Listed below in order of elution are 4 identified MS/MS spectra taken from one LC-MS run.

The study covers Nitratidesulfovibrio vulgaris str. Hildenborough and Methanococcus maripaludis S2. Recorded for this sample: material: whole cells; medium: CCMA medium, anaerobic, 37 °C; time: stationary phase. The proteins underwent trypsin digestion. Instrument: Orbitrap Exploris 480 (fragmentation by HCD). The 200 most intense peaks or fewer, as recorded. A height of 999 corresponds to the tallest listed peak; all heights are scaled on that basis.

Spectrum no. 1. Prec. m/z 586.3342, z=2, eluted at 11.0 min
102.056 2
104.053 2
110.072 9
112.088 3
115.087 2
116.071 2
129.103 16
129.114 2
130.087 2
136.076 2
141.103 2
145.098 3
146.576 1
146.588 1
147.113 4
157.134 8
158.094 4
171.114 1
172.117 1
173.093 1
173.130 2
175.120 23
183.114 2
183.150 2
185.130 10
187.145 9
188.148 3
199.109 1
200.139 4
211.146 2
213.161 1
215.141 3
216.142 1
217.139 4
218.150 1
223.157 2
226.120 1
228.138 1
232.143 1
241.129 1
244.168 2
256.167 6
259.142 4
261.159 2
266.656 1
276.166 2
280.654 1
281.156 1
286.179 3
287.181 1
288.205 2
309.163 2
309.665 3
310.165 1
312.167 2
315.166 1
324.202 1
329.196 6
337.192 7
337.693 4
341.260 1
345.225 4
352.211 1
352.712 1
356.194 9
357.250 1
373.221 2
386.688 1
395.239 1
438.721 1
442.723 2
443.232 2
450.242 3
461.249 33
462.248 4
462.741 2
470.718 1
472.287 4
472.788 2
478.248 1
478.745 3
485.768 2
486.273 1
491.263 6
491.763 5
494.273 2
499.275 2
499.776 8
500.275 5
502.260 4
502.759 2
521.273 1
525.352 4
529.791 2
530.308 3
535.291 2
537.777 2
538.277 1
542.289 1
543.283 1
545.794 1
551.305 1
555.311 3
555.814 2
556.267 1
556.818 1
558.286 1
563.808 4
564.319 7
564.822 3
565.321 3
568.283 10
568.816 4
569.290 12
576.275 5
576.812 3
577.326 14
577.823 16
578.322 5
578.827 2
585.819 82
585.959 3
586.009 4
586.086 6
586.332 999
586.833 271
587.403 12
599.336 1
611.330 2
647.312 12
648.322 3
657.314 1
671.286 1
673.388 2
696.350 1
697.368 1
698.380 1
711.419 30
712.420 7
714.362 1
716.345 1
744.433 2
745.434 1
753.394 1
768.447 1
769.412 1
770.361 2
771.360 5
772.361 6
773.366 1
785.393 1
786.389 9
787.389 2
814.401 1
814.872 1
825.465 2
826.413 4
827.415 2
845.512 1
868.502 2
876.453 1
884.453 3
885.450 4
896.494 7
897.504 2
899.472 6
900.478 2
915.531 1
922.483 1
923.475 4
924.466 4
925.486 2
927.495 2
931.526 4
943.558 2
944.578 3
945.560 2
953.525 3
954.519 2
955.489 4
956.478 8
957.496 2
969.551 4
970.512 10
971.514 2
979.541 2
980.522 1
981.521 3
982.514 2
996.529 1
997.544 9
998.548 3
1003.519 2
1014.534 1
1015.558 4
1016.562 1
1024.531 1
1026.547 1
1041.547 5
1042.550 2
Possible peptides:
- LAALRADGGATR (99%)
PTMs: none
From protein: Glycerol kinase (glpK, Q726H4)
Fragment assignments: 175.120 [y1]; 276.166 [y2]; 461.249 [y5]; 576.275 [y6]; 647.312 [y7]; 494.273 [y10^2]; 529.791 [y11^2]; 185.130 [b2]; 256.167 [b3]; 525.352 [b5]; 711.419 [b7]; 768.447 [b8]; 825.465 [b9]; 896.494 [b10]; 997.544 [b11]; 499.275 [b11^2]; 158.094 [y1-NH3]; 259.142 [y2-NH3]; 329.196 [y3-H2O]; 443.232 [y5-H2O]; 786.389 [y8-NH3]; 899.472 [y9-NH3]; 450.242 [y9-NH3^2]; 970.512 [y10-NH3]; 1041.547 [y11-NH3]; 521.273 [y11-NH3^2]; 979.541 [b11-H2O]; 980.522 [b11-NH3]; 157.134 [a2]; 868.502 [a10]; 969.551 [a11]; 577.326 [prec-H2O^2]; 577.823 [prec-NH3^2]; 586.332 [prec^2]; 145.098 [internal-AT-CO]; 173.093 [internal-AT]; 112.088 [immonium R-NH3]; 129.114 [immonium R]; 462.248 [y5 13C]; 578.322 [prec-NH3^2 13C]; 578.827 [prec-NH3^2 13C2]; 586.833 [prec^2 13C]; 648.322 [y7 13C]; 712.420 [b7 13C]; 787.389 [y8-NH3 13C]; 897.504 [b10 13C]; 900.478 [y9-NH3 13C]; 971.514 [y10-NH3 13C]; 998.548 [b11 13C]; 1042.550 [y11-NH3 13C]

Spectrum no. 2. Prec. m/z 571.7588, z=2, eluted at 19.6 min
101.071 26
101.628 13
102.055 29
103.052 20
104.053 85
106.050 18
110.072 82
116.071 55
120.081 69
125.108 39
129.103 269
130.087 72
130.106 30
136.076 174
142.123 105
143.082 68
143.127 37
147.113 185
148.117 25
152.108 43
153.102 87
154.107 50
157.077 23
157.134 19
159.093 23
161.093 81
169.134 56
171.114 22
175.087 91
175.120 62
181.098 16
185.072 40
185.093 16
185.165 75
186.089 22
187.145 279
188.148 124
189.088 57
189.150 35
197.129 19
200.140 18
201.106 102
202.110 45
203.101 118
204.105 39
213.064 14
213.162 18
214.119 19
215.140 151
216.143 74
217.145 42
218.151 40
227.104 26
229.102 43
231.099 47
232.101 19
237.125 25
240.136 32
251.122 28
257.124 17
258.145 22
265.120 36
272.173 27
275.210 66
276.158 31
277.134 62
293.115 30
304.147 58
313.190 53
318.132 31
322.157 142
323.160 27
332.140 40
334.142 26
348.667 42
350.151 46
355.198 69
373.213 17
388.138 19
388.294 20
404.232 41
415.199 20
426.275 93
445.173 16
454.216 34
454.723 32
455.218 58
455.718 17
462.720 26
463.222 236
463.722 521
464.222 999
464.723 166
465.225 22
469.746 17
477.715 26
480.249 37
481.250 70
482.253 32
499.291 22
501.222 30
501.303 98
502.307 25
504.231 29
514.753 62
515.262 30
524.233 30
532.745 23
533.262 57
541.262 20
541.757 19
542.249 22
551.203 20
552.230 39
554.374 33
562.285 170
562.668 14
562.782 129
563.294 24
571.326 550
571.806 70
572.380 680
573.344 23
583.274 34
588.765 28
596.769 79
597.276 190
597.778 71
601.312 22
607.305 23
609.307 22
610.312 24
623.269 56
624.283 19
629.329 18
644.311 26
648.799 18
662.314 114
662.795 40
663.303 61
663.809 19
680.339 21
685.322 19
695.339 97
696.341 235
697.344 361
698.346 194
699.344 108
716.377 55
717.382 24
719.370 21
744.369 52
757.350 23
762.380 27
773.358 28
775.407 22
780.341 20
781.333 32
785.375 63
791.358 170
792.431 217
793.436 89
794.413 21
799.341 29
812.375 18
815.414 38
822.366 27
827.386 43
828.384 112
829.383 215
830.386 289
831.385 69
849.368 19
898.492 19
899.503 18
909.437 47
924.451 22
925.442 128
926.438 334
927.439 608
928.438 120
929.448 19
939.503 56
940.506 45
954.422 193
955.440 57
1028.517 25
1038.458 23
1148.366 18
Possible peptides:
- STYEEEWAK (90%)
PTMs: none
From protein: Uncharacterized protein (DVU_3213, Q726E0)
Fragment assignments: 147.113 [y1]; 218.151 [y2]; 404.232 [y3]; 662.314 [y5]; 791.358 [y6]; 954.422 [y7]; 477.715 [y7^2]; 189.088 [b2]; 129.103 [y1-H2O]; 130.087 [y1-NH3]; 200.140 [y2-H2O]; 515.262 [y4-H2O]; 644.311 [y5-H2O]; 773.358 [y6-H2O]; 1038.458 [y8-NH3]; 334.142 [b3-H2O]; 161.093 [a2]; 102.055 [immonium E]; 136.076 [immonium Y]; 159.093 [immonium W]; 130.106 [y1-H2O 13C]; 148.117 [y1 13C]

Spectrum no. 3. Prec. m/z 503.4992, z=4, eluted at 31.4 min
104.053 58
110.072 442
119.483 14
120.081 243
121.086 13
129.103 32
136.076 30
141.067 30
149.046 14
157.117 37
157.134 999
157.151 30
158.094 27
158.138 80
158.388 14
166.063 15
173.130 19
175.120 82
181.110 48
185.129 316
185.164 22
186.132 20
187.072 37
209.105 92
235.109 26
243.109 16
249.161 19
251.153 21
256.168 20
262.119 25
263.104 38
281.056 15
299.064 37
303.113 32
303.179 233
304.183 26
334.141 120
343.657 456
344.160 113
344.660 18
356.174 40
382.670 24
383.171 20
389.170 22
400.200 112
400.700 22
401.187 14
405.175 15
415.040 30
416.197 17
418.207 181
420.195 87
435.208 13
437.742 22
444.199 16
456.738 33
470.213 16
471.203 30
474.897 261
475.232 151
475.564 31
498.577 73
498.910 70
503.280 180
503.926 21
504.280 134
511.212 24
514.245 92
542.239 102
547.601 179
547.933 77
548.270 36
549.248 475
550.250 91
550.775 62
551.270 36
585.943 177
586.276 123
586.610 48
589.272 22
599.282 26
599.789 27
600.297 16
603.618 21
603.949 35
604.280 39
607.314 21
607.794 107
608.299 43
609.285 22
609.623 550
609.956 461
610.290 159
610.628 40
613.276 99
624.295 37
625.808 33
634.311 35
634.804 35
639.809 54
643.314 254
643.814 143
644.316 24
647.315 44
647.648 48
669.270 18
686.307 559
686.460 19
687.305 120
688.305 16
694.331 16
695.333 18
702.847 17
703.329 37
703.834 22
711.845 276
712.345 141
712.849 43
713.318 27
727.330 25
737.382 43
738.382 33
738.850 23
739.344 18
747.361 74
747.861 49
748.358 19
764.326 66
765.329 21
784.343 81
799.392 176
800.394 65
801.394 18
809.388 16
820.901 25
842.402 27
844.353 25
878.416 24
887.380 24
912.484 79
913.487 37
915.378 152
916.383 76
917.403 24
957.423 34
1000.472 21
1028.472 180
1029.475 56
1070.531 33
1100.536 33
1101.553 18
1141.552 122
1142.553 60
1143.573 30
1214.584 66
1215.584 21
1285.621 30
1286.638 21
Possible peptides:
- ALADFAHANGMLLHMDGAR (99%)
PTMs: none
From protein: Threonine aldolase, low-specificity (ltaE, Q72AW2)
Fragment assignments: 175.120 [y1]; 303.179 [y3]; 418.207 [y4]; 549.248 [y5]; 686.307 [y6]; 343.657 [y6^2]; 799.392 [y7]; 400.200 [y7^2]; 912.484 [y8]; 456.738 [y8^2]; 1100.536 [y10]; 550.775 [y10^2]; 1214.584 [y11]; 607.794 [y11^2]; 1285.621 [y12]; 643.314 [y12^2]; 711.845 [y13^2]; 474.897 [y13^3]; 747.361 [y14^2]; 498.577 [y14^3]; 820.901 [y15^2]; 547.601 [y15^3]; 878.416 [y16^2]; 585.943 [y16^3]; 609.623 [y17^3]; 647.315 [y18^3]; 185.129 [b2]; 256.168 [b3]; 158.094 [y1-NH3]; 599.282 [y11-NH3^2]; 634.311 [y12-H2O^2]; 634.804 [y12-NH3^2]; 703.329 [y13-NH3^2]; 738.850 [y14-NH3^2]; 157.134 [a2]; 181.110 [internal-AH-CO]; 187.072 [internal-AD]; 209.105 [internal-AH]; 235.109 [internal-DF-CO]; 243.109 [internal-ANG]; 251.153 [internal-LH]; 263.104 [internal-DF]; 303.113 [internal-NGM]; 334.141 [internal-ADF]; 356.174 [internal-FAH]; 416.197 [internal-NGML]; 471.203 [internal-DFAH]; 104.053 [immonium M]; 110.072 [immonium H]; 120.081 [immonium F]; 121.086 [immonium F 13C]; 158.138 [a2 13C]; 186.132 [b2 13C]; 304.183 [y3 13C]; 344.160 [y6^2 13C]; 344.660 [y6^2 13C2]; 400.700 [y7^2 13C]; 475.232 [y13^3 13C]; 475.564 [y13^3 13C2]; 498.910 [y14^3 13C]; 547.933 [y15^3 13C]; 548.270 [y15^3 13C2]; 550.250 [y5 13C]; 586.276 [y16^3 13C]; 586.610 [y16^3 13C2]; 599.789 [y11-NH3^2 13C]; 608.299 [y11^2 13C]; 609.956 [y17^3 13C]; 610.290 [y17^3 13C2]; 610.628 [y17^3 13C3]; 643.814 [y12^2 13C]; 644.316 [y12^2 13C2]; 647.648 [y18^3 13C]; 687.305 [y6 13C]; 688.305 [y6 13C2]; 703.834 [y13-NH3^2 13C]; 712.345 [y13^2 13C]; 712.849 [y13^2 13C2]; 747.861 [y14^2 13C]; 748.358 [y14^2 13C2]; 800.394 [y7 13C]; 801.394 [y7 13C2]; 913.487 [y8 13C]; 1215.584 [y11 13C]

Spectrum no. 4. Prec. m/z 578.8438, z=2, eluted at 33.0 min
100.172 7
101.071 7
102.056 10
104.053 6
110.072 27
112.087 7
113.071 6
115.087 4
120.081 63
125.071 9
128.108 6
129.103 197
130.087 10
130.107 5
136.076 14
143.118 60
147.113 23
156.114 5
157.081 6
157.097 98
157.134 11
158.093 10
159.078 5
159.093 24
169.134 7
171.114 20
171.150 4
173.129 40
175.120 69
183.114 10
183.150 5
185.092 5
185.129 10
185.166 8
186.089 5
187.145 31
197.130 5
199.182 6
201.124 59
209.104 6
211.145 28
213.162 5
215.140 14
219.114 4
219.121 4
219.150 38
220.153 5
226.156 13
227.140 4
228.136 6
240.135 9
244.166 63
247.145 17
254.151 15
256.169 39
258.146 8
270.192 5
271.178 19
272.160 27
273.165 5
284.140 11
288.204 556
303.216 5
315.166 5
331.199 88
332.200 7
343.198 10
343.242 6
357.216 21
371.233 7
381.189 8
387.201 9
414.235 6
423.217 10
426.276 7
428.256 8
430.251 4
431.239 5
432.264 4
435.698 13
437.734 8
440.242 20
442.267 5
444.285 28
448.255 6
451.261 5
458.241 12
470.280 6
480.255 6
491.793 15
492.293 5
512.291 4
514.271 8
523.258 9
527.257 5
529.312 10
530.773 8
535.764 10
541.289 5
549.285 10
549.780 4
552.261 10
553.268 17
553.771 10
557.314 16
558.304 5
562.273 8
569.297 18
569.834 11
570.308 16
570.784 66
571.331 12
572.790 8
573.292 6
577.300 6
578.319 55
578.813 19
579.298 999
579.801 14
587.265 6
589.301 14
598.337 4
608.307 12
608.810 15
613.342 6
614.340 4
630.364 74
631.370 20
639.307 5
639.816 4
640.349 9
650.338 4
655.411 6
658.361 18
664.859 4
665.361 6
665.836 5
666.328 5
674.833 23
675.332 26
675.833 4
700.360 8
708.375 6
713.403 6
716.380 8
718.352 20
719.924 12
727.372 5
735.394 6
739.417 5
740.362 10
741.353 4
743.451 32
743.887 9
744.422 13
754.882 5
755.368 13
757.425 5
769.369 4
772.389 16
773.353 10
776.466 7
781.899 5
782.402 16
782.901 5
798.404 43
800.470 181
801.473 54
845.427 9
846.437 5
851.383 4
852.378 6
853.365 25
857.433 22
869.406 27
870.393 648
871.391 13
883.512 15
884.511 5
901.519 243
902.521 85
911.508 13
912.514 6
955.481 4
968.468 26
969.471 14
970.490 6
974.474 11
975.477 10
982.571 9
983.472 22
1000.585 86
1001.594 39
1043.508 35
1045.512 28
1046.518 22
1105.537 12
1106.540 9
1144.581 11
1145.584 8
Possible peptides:
- GVVTGLWLSPK (99%)
PTMs: none
From protein: Peptidase, U32 family (DVU_3314, Q725W1)
Fragment assignments: 147.113 [y1]; 244.166 [y2]; 331.199 [y3]; 444.285 [y4]; 630.364 [y5]; 743.451 [y6]; 800.470 [y7]; 901.519 [y8]; 451.261 [y8^2]; 1000.585 [y9]; 157.097 [b2]; 256.169 [b3]; 357.216 [b4]; 414.235 [b5]; 713.403 [b7]; 130.087 [y1-NH3]; 226.156 [y2-H2O]; 227.140 [y2-NH3]; 426.276 [y4-H2O]; 613.342 [y5-NH3]; 883.512 [y8-H2O]; 982.571 [y9-H2O]; 491.793 [y9-H2O^2]; 129.103 [a2]; 569.834 [prec-H2O^2]; 240.135 [internal-VTG-H2O]; 254.151 [internal-TGL-H2O]; 258.146 [internal-VTG]; 272.160 [internal-TGL]; 371.233 [internal-VTGL]; 387.201 [internal-WLS]; 458.241 [internal-TGLW]; 470.280 [internal-GLWL]; 159.093 [immonium W]; 130.107 [a2 13C]; 273.165 [internal-TGL 13C]; 332.200 [y3 13C]; 492.293 [y9-H2O^2 13C]; 614.340 [y5-NH3 13C]; 631.370 [y5 13C]; 801.473 [y7 13C]; 884.511 [y8-H2O 13C]; 902.521 [y8 13C]; 1001.594 [y9 13C]